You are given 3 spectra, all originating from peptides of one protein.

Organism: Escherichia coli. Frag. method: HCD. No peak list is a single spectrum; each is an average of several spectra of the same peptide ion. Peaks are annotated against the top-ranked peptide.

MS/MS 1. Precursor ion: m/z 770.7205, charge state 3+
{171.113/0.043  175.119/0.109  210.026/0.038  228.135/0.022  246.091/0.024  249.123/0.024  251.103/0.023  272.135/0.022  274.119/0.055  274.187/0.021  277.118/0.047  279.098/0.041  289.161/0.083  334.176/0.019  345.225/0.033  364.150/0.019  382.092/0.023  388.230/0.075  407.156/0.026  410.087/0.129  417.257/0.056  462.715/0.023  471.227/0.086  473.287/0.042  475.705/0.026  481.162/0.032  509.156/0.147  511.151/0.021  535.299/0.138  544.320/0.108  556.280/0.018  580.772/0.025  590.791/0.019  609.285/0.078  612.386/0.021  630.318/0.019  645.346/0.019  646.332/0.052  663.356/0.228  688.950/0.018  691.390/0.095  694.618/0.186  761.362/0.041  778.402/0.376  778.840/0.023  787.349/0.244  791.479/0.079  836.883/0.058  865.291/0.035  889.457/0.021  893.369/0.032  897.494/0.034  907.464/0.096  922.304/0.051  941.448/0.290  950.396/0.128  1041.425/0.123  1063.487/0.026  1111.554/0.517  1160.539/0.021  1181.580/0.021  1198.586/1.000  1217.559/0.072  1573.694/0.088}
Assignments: y1 175.119, y2 289.161, y3 417.257, y8 950.396, y8++ 475.705, y9 1063.487, y10 1160.539, y10++ 580.772, y11 1217.559, y11++ 609.285, y15 1573.694, y15++ 787.349, y16++ 836.883, b3 228.135, y2-NH3 272.135, y15-NH3++ 778.840, y20-NH3++ 1111.554
Peptide matches:
* AGVPC[Myristoyl]VPGSDGPLGDDMDKNR - high

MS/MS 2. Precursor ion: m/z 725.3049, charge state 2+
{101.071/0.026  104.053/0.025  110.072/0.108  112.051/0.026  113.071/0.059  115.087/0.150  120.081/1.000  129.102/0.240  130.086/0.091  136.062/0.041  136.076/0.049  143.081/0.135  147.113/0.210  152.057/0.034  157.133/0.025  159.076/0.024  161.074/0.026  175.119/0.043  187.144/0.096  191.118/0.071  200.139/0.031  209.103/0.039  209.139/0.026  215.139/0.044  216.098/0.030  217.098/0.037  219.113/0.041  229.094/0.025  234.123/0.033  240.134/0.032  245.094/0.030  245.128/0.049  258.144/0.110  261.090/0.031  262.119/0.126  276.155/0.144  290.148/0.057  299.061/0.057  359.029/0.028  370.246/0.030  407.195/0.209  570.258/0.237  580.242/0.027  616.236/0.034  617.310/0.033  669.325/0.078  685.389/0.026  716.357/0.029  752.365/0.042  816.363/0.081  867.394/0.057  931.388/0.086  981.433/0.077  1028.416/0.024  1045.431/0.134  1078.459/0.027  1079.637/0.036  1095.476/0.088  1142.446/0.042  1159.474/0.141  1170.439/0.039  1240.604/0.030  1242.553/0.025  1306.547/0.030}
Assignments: y1 147.113, y2 276.155, y3 407.195, y4 570.258, y5 669.325, y6 816.363, y7 931.388, y8 1045.431, b2 143.081, b3 290.148, y1-H2O 129.102, y1-NH3 130.086, y2-H2O 258.144, y6-CH4SO 752.365, y7-CH4SO 867.394, y8-CH4SO 981.433, y9-H2O 1142.446, b6-H2O 616.236, a2 115.087, int. AF-CO 191.118, int. AF 219.113, int. ME 261.090, immonium M 104.053, immonium F 120.081, immonium Y 136.076
Peptide matches:
* AAFS[Formyl]NDM[Oxidation]VYMEK - high

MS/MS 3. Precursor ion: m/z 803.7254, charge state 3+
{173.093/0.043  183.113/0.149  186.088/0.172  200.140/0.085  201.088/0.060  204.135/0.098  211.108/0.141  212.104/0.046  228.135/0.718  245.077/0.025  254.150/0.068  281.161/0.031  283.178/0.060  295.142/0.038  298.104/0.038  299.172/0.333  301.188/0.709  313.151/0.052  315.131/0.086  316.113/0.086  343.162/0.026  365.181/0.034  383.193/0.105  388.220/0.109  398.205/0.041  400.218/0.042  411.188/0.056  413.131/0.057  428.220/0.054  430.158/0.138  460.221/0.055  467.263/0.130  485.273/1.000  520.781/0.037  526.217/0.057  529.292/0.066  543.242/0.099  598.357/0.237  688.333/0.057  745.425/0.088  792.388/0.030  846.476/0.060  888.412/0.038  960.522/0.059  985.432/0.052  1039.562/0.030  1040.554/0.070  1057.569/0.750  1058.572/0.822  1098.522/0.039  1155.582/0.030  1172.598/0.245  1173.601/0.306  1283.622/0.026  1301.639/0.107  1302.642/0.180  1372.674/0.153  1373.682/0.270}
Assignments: y2 204.135, y3 301.188, y4 388.220, y5 485.273, y6 598.357, y7 745.425, y8 846.476, y9 960.522, y10 1057.569, y10++ 529.292, y11 1172.598, y12 1301.639, y13 1372.674, y3-H2O 283.178, y5-H2O 467.263, y10-H2O 1039.562, y10-NH3++ 520.781, y12-H2O 1283.622, int. AE-CO 173.093, int. NA 186.088, int. IN-CO 200.140, int. AE 201.088, int. PN 212.104, int. IN 228.135, int. ED 245.077, int. PNT-H2O 295.142, int. AED-H2O 298.104, int. INA 299.172, int. PNT 313.151, int. NAE 315.131, int. AED 316.113, int. INAE 428.220, int. NAED 430.158, int. PNTF 460.221, y10 M+1 1058.572, y11 M+1 1173.601
Peptide matches:
* GHAVEC[Carbamidomethyl]RINAEDPNTFLPSPGK - high

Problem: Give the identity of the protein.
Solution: Biotin carboxylase (accC, P24182).

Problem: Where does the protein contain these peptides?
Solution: AGVPCVPGSDGPLGDDMDKNR (126-146), AAFSNDMVYMEK (191-202), GHAVECRINAEDPNTFLPSPGK (332-353).

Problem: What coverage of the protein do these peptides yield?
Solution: 55 of 449 residues (12%).